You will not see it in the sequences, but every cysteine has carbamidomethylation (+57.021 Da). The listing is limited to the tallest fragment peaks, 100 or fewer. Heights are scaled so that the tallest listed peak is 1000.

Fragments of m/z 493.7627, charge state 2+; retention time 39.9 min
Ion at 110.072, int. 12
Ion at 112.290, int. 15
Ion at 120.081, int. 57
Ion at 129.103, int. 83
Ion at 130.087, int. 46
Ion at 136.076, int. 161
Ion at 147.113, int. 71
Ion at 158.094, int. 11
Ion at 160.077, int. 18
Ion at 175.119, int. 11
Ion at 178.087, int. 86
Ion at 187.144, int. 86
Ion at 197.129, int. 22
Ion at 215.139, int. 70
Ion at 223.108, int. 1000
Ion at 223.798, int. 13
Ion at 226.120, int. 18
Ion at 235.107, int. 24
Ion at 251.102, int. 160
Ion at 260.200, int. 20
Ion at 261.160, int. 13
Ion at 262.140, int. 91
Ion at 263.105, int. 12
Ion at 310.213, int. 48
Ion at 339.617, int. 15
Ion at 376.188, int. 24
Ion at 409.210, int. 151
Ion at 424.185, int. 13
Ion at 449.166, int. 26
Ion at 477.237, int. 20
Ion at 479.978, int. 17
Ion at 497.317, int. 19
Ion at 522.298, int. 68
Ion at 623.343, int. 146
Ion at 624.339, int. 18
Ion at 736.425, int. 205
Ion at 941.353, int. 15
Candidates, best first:
#1 SYITIFN(deam)K (prob. 99%)
PTMs: deamidation on N7; Theoretical neutral mass: 985.5120 Da; Explained intensity: 87%; Cleavages seen: 6 of 7; Protein's organism: Homo sapiens; Observed mass: 985.511 Da; Residues the ladder does not order: S1-Y2
Identified fragments:
| m/z | ion |
|---|---|
| 120.08 | imm(F) |
| 129.10 | y1-H2O+ |
| 130.09 | y1-NH3+ |
| 136.08 | imm(Y) |
| 147.11 | y1+ |
| 187.14 | internal-IT-CO |
| 197.13 | internal-IT-H2O |
| 215.14 | internal-IT |
| 223.11 | a2+ |
| 235.11 | internal-FN(deam)-CO |
| 251.10 | b2+ |
| 261.16 | internal-IF |
| 262.14 | y2+ |
| 263.11 | internal-FN(deam) |
| 376.19 | internal-IFN(deam) |
| 409.21 | y3+ |
| 477.24 | internal-TIFN(deam) |
| 522.30 | y4+ |
| 623.34 | y5+ |
| 736.43 | y6+ |

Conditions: Taxon: Homo sapiens. Proteolysis: trypsin. Fragmented by HCD.